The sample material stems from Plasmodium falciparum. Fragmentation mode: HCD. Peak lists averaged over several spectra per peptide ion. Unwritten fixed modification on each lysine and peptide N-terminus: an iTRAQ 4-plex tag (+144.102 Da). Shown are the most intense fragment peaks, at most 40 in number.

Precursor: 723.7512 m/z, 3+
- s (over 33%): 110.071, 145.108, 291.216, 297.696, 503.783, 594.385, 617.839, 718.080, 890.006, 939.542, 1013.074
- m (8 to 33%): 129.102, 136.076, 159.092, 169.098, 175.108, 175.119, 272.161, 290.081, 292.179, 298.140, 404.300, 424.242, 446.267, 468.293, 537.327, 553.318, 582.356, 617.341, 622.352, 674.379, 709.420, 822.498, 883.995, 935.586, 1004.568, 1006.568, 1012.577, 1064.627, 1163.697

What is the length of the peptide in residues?
Residue count: 14.

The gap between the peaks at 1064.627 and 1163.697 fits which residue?
Delta = 99.070; match: valine (V) (residue mass 99.068).

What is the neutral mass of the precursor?
The m/z less the proton mass (1.00728), all multiplied by 3, is 2168.232 Da.

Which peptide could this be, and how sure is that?
FVNNKDVELIDKFR - 99%

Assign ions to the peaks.
y(1) at 175.12, y(3) at 594.39, y(3)++ at 297.70, y(4) at 709.42, y(5) at 822.50, y(6) at 935.59, y(6)++ at 468.29, y(7) at 1064.63, y(8) at 1163.70, y(8)++ at 582.36, y(12)++ at 890.01, y(13)++ at 939.54, b(1) at 292.18, b(5)++ at 446.27, b(6) at 1006.57, b(6)++ at 503.78, b(7)++ at 553.32, b(8)++ at 617.84, b(9)++ at 674.38, parent-NH3+++ at 718.08, whole tag at 145.11